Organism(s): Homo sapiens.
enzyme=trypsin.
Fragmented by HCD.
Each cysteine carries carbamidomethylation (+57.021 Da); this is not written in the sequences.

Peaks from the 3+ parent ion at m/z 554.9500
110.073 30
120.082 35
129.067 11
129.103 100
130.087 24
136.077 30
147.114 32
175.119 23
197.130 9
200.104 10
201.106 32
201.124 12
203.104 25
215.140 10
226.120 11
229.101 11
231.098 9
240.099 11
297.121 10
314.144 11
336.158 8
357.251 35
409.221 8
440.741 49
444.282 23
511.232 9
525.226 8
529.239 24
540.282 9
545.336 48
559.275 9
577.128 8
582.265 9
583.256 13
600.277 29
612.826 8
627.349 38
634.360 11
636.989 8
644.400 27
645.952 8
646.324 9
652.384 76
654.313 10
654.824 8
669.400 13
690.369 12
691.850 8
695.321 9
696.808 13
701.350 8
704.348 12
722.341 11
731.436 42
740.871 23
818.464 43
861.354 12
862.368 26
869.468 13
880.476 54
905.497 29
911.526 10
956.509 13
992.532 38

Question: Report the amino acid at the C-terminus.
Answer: K = lysine.

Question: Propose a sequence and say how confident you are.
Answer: QGQSQAASSSSVTSPIK
Estimated confidence: 99%

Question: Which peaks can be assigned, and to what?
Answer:
m/z 129.103: y1-H2O+
m/z 545.336: y5+
m/z 818.464: y8+
m/z 731.436: y7+
m/z 992.532: y10+
m/z 357.251: y3+
m/z 147.114: y1+
m/z 600.277: b6+
m/z 905.497: y9+
m/z 644.400: y6+
m/z 529.239: b5+
m/z 130.087: y1-NH3+
m/z 444.282: y4+
m/z 583.256: b6-NH3+
m/z 314.144: b3+
m/z 297.121: b3-NH3+
m/z 582.265: b6-H2O+
m/z 511.232: b5-H2O+

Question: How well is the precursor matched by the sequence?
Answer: Calculated m/z: 554.9480; error: +3.7 ppm.

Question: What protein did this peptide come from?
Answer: Cyclin-T2 (CCNT2, O60583), residues 467 to 483.

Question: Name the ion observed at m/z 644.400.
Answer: m/z 644.400 is identified as y6+, representing the last 6 residues (VTSPIK), charge 1+.

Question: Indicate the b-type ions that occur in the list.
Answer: b3, b5 and b6.